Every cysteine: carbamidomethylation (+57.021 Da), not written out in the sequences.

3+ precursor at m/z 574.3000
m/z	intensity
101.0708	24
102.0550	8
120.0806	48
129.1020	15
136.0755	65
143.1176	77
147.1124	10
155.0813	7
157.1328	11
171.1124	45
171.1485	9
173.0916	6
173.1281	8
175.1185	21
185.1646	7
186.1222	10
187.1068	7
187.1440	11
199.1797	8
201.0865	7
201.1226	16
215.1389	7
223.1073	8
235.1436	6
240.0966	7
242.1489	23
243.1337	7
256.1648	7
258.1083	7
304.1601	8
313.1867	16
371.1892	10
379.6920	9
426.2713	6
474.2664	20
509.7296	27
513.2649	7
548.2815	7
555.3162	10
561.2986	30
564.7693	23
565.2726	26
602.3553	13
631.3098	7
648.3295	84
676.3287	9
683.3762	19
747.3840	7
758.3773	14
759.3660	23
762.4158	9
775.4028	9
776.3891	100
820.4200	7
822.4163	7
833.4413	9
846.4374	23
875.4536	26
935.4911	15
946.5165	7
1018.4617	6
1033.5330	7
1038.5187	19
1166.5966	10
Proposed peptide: AVAALEQYVQSSGLER
Posterior probability: 0.99
Elemental formula: C74H121N21O26
Calculated monoisotopic mass: 1719.8792 Da
Matched intensity: 64%
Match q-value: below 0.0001
Observed mass: 1719.878 Da
Marked peaks:
101.0708	24	imm(Q)
102.0550	8	imm(E)
120.0806	48	?
129.1020	15	?
136.0755	65	imm(Y)
143.1176	77	a2
147.1124	10	?
155.0813	7	?
157.1328	11	?
171.1124	45	b2
171.1485	9	?
173.0916	6	?
173.1281	8	?
175.1185	21	y1
185.1646	7	?
186.1222	10	?
187.1068	7	?
187.1440	11	?
199.1797	8	?
201.0865	7	?
201.1226	16	?
215.1389	7	int LE-CO
223.1073	8	?
235.1436	6	?
240.0966	7	int EQ-H2O
242.1489	23	b3
243.1337	7	int LE
256.1648	7	int AAL
258.1083	7	int EQ
304.1601	8	y2
313.1867	16	b4
371.1892	10	int LEQ
379.6920	9	y7-H2O²⁺
426.2713	6	b5
474.2664	20	y4
509.7296	27	?
513.2649	7	?
548.2815	7	?
555.3162	10	b6
561.2986	30	y5
564.7693	23	?
565.2726	26	?
602.3553	13	?
631.3098	7	y6-NH3
648.3295	84	y6
676.3287	9	?
683.3762	19	b7
747.3840	7	?
758.3773	14	y7-H2O
759.3660	23	y7-NH3
762.4158	9	?
775.4028	9	?
776.3891	100	y7
820.4200	7	?
822.4163	7	?
833.4413	9	?
846.4374	23	b8
875.4536	26	y8
935.4911	15	?
946.5165	7	?
1018.4617	6	?
1033.5330	7	?
1038.5187	19	y9
1166.5966	10	?

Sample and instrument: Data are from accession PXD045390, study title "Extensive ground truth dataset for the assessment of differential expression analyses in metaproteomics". The digestion used trypsin. Mass spectrometer Orbitrap Exploris 480, fragmentation HCD.